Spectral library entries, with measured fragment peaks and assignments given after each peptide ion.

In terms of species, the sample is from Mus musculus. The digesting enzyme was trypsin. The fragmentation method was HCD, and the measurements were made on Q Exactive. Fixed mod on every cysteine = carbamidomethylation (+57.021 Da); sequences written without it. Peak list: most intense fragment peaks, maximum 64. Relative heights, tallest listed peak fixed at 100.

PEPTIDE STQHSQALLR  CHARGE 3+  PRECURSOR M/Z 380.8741
(824.4702; 20) <y(7)>
(687.4114; 86) <y(6)>
(670.3862; 10) <y(6)-NH3>
(661.2945; 22)
(647.3333; 15)
(600.3811; 21) <y(5)>
(597.2918; 12)
(590.3018; 10)
(583.3549; 15) <y(5)-NH3>
(576.2900; 9)
(514.2596; 52)
(486.2638; 11)
(472.3220; 54) <y(4)>
(468.2584; 26) <y(8)-NH3^2>
(467.7625; 30) <y(8)-H2O^2>
(459.2492; 22)
(458.7556; 8)
(412.7381; 26) <y(7)^2>
(403.7345; 14) <y(7)-H2O^2>
(401.2854; 39) <y(3)>
(385.2170; 9)
(372.1935; 8)
(367.1702; 7) <internal-TQH>
(357.8006; 11)
(352.7955; 21)
(348.6855; 52)
(336.1282; 9)
(335.1452; 8)
(334.6881; 27)
(324.8016; 18)
(315.2007; 12)
(308.8066; 46)
(302.8751; 11)
(299.1510; 14)
(288.2017; 46) <y(2)>
(271.1753; 11) <y(2)-NH3>
(253.1649; 9)
(249.0969; 38)
(248.1126; 16)
(230.1122; 8) <internal-TQ>
(225.0972; 10) <internal-HS>
(221.1021; 31)
(220.1180; 18)
(204.4672; 69)
(195.0754; 9)
(189.0860; 21) <b(2)>
(185.1642; 15)
(175.1179; 70) <y(1)>
(174.1479; 23)
(171.0755; 8) <b(2)-H2O>
(161.0911; 37) <a(2)>
(158.0915; 11) <y(1)-NH3>
(147.1120; 10)
(143.0807; 42)
(129.1016; 19)
(119.0811; 10)
(116.0701; 86)
(110.0709; 73) <H immonium>
(104.1067; 15)
(101.0707; 16) <Q immonium>
(98.0599; 26)
(86.0964; 100) <L/I immonium>
(84.0808; 27)
(84.0444; 31) <Q-NH3 immonium>
Chance of being right: 0.99

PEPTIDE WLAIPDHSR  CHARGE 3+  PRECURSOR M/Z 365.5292
(724.3719; 3) <y(6)>
(616.3558; 5)
(611.2879; 45) <y(5)>
(599.3228; 4)
(593.2764; 4) <y(5)-H2O>
(546.2531; 8)
(514.2360; 10) <y(4)>
(489.2799; 7)
(468.2587; 4)
(433.2583; 4)
(432.2553; 4)
(428.2507; 5)
(399.2087; 31) <y(3)>
(354.1786; 4) <y(6)-NH3^2>
(346.1486; 31)
(326.1855; 3)
(306.1473; 32) <y(5)^2>
(304.1606; 4)
(302.8783; 4)
(297.1424; 6) <y(5)-H2O^2>
(283.1437; 4)
(272.1744; 10) <a(2)>
(265.1587; 67)
(262.1500; 7) <y(2)>
(255.1481; 13)
(251.1655; 25)
(251.1491; 6)
(234.1229; 4)
(227.1531; 4)
(205.1790; 19)
(200.1425; 7)
(200.1077; 6) <y(3)^2>
(192.1588; 7)
(187.0860; 6)
(185.1277; 18)
(175.1183; 21) <y(1)>
(170.0593; 53)
(166.0605; 6)
(159.0910; 39) <W immonium>
(157.1329; 25)
(156.1011; 5)
(147.1121; 8)
(145.0489; 4)
(144.0803; 4)
(143.1173; 6)
(136.0752; 11)
(133.0854; 5)
(132.0802; 17)
(130.0857; 6)
(130.0646; 8)
(129.1018; 7)
(128.1063; 5)
(127.0385; 23)
(123.1165; 23)
(120.0805; 13)
(112.1119; 3)
(110.0711; 14) <H immonium>
(107.0489; 4)
(102.0912; 33)
(89.0598; 7)
(86.0966; 100) <L/I immonium>
(84.0809; 11)
(84.0446; 7)
(81.0702; 3)
Chance of being right: 0.99

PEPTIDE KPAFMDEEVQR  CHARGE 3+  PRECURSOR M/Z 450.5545
(1007.4399; 17)
(892.4138; 24)
(819.3679; 9) <b(7)>
(777.3875; 8)
(775.3546; 11) <y(6)>
(757.3454; 5) <y(6)-H2O>
(717.3902; 19)
(690.3244; 20) <b(6)>
(674.3796; 9)
(660.3296; 14) <y(5)>
(642.3174; 10) <y(5)-H2O>
(620.3384; 9)
(575.2998; 11) <b(5)>
(562.2312; 5) <internal-PAFMD>
(549.3008; 41)
(531.2870; 40) <y(4)>
(513.2760; 7) <y(4)-H2O>
(504.2757; 10)
(444.2590; 37) <b(4)>
(411.1032; 6)
(402.2445; 55) <y(3)>
(384.5892; 7)
(359.1986; 7)
(344.1441; 6)
(339.1648; 5)
(316.1644; 23) <internal-PAF>
(312.1661; 6)
(303.1762; 40) <y(2)>
(302.8771; 12)
(297.1908; 8) <b(3)>
(297.0401; 6)
(288.8783; 6)
(286.1492; 21) <y(2)-NH3>
(279.1802; 13) <b(3)-H2O>
(275.1538; 24)
(274.1862; 10)
(235.1178; 6)
(229.1172; 6)
(226.1540; 15) <b(2)>
(217.0811; 6)
(204.4292; 23)
(204.4170; 46)
(202.1064; 100)
(201.1224; 11)
(185.0545; 6)
(183.1120; 19)
(175.1181; 41) <y(1)>
(173.1279; 5)
(169.0963; 30)
(158.0915; 7) <y(1)-NH3>
(157.1326; 17)
(147.1119; 5)
(141.1014; 24)
(130.0857; 7)
(130.0494; 5)
(129.1016; 29)
(120.0802; 21) <F immonium>
(116.0704; 5)
(112.0866; 5) <R-NH3 immonium>
(110.0710; 6)
(104.0526; 27) <M immonium>
(102.0548; 35) <E immonium>
(101.0709; 5) <Q immonium>
(98.0600; 21)
Chance of being right: 0.99

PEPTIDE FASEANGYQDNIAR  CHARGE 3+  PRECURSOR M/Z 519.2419
(868.4440; 6)
(827.4348; 10)
(813.4944; 21)
(721.3821; 14)
(716.3677; 34) <y(6)>
(714.4238; 35)
(699.3411; 18) <y(6)-NH3>
(686.8674; 8)
(686.7023; 11)
(686.3596; 6)
(677.3519; 9)
(634.3535; 10)
(621.8423; 11)
(603.3442; 6)
(588.3036; 24) <y(5)>
(586.3300; 100)
(578.3267; 6)
(569.3013; 6)
(558.3235; 11)
(489.2758; 7)
(486.7714; 11)
(473.2835; 15) <y(4)>
(430.1936; 6)
(428.1418; 12)
(370.7067; 7)
(359.2388; 9) <y(3)>
(343.1615; 11) <internal-DNI>
(317.1091; 8)
(302.8754; 25)
(299.0622; 5)
(293.6691; 6)
(293.1134; 21)
(290.1462; 16)
(288.1181; 7) <internal-ASE>
(275.1023; 12)
(260.1967; 9)
(260.1061; 9)
(246.1561; 12) <y(2)>
(244.1650; 6)
(242.1864; 6)
(230.0769; 11)
(219.1127; 10) <b(2)>
(217.0814; 12)
(201.0865; 10)
(193.0968; 8)
(191.1174; 17) <a(2)>
(189.0866; 9)
(185.1642; 5)
(185.1281; 22)
(183.1489; 15)
(178.0861; 7)
(175.1187; 44) <y(1)>
(171.0761; 12)
(157.1331; 43)
(147.1122; 12)
(143.1176; 19)
(141.1018; 6)
(136.0754; 73) <Y immonium>
(130.0861; 9)
(129.1020; 39)
(129.0657; 7)
(120.0807; 71) <F immonium>
(119.0494; 7)
(110.0715; 12)
Chance of being right: 0.99

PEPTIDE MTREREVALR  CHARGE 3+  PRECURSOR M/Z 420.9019
(803.3938; 4)
(786.3651; 4)
(739.3947; 3)
(674.3477; 4)
(629.3270; 3)
(587.3507; 10) <y(5)>
(569.3382; 8) <y(5)-H2O>
(560.3060; 13)
(475.2153; 3)
(458.3069; 40) <y(4)>
(448.2520; 3)
(441.2802; 2) <y(4)-NH3>
(431.2636; 3)
(429.2223; 3)
(413.2524; 2)
(407.1536; 2)
(403.1555; 3)
(388.2003; 3)
(379.6879; 4)
(379.2320; 3)
(359.2387; 100) <y(3)>
(346.1751; 2)
(342.2122; 6) <y(3)-NH3>
(334.2114; 2)
(324.2013; 5)
(309.1795; 4)
(306.1624; 5)
(293.1115; 3)
(288.2020; 17) <y(2)>
(279.2052; 3)
(271.1752; 8) <y(2)-NH3>
(270.1554; 6)
(268.2007; 7)
(265.1167; 4)
(251.1744; 13)
(244.0916; 4)
(226.0812; 4)
(217.1357; 2)
(204.5340; 23)
(201.1224; 3)
(185.1277; 7) <internal-AL>
(183.1120; 7)
(175.1182; 52) <y(1)>
(172.1325; 4)
(158.0917; 8) <y(1)-NH3>
(157.1328; 13) <internal-AL-CO>
(156.1122; 3)
(155.1172; 14)
(147.1118; 3)
(143.1171; 2)
(136.0750; 35)
(130.0856; 2)
(130.0494; 5)
(129.1018; 6)
(129.0652; 2)
(120.0804; 8)
(116.0702; 4)
(115.0863; 3)
(112.1118; 7)
(112.0866; 2) <R-NH3 immonium>
(110.0710; 3)
(104.1068; 4)
(102.0548; 24) <E immonium>
(87.0553; 4)
Chance of being right: 0.90